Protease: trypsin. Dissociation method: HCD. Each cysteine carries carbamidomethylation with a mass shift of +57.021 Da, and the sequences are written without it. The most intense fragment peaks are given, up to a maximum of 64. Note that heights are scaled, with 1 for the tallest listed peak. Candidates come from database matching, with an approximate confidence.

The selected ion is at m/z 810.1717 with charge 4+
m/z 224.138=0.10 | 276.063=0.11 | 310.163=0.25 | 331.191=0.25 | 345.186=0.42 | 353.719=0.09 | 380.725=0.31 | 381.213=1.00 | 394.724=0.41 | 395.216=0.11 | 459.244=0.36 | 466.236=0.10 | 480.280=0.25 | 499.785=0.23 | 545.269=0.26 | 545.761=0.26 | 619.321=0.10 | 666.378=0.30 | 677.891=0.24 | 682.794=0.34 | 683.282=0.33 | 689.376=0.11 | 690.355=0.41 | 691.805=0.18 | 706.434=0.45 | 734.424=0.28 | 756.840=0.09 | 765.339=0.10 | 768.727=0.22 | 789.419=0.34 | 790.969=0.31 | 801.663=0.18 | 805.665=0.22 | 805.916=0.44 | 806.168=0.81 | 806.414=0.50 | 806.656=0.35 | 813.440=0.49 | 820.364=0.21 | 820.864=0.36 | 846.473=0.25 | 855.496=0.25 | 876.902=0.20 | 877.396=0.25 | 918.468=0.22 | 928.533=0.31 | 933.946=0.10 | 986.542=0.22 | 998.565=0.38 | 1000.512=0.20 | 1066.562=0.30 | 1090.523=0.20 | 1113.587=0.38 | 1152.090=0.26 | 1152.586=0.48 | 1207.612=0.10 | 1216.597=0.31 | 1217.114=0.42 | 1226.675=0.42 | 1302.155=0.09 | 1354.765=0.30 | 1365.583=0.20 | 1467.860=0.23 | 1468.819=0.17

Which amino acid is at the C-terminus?
It is lysine (K).

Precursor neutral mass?
Using (m/z − 1.00728) × 4, the mass is 3236.658 Da.

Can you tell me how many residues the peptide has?
A total of 28 residues.

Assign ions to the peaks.
381.21 y3 +YAK; 480.28 y4 +V; 666.38 y6 +SV; 813.44 y7 +F; 998.57 y9 +GK; 499.79 y9^2; 1113.59 y10 +D; 1226.68 y11 +L; 1354.77 y12 +K; 677.89 y12^2; 1467.86 y13 +L; 734.42 y13^2; 790.97 y14^2 +L; 928.53 y16^2 +FQ; 1152.09 y20^2; 1216.60 y21^2 +E; 691.81 b12^2; 765.34 b13^2 +F; 1207.61 y21-H2O^2; 224.14 b2-H2O; 619.32 b5-NH3; 310.16 b5-NH3^2; 689.38 b6-H2O; 690.36 b6-NH3; 345.19 b6-H2O^2; 789.42 b7-NH3; 394.72 b7-H2O^2; 395.22 b7-NH3^2; 918.47 b8-NH3; 459.24 b8-H2O^2; 1090.52 b10-NH3; 545.27 b10-H2O^2; 545.76 b10-NH3^2; 1365.58 b12-NH3; 682.79 b12-H2O^2; 683.28 b12-NH3^2; 820.36 b14-H2O^2; 820.86 b14-NH3^2; 876.90 b15-H2O^2; 877.40 b15-NH3^2; 933.95 b16-NH3^2; 805.67 parent-H2O^4; 805.92 parent-NH3^4; 276.06 DC internal; 466.24 KEHA internal; 806.17 parent-NH3^4 isotope; 806.41 parent-NH3^4 2nd isotope; 1152.59 y20^2 isotope

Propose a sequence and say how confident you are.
{"QLKEHAVEGDCDFQLLKLDGKFSVVYAK": 0.99}

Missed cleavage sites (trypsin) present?
Yes, 3; the enzyme did not cut after K3, K17 and K21.

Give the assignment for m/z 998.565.
For m/z 998.565, the assignment is y9: the last 9 residues (GKFSVVYAK), charge 1+.

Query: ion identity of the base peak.
The ion at m/z 381.213 is y3, corresponding to the last 3 residues (YAK), charge 1+.